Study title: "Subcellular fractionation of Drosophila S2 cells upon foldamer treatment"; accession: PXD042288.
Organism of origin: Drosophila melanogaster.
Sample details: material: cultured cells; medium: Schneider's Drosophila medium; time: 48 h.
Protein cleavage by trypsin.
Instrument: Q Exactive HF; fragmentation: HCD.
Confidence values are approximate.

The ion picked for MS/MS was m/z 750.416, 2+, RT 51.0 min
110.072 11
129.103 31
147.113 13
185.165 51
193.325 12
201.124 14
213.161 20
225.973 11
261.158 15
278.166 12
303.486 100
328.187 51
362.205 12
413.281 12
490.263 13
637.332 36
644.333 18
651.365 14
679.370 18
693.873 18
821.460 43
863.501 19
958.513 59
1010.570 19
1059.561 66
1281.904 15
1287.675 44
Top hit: IVDITHALFQTNK
Probability correct: 0.99
PTMs: none
Monoisotopic mass: 1498.8144 Da
Bond coverage: 11 of 12
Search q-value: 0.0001
Protein match: FI07923p (Karybeta3, Q9VN44)
Residues: 843-855
Protein's organism: Drosophila melanogaster
Neutral mass: 1498.817 Da
Peak annotations:
- 147.113: y1 +K
- 261.158: y2 +N
- 362.205: y3 +T
- 490.263: y4 +Q
- 637.332: y5 +F
- 821.460: y7 +AL
- 958.513: y8 +H
- 1059.561: y9 +T
- 1287.675: y11 +DI
- 693.873: y12 2+ +V
- 213.161: b2 +IV
- 328.187: b3 +D
- 863.501: b8
- 1010.570: b9 +F
- 129.103: y1-H2O
- 185.165: a2
- 110.072: immonium H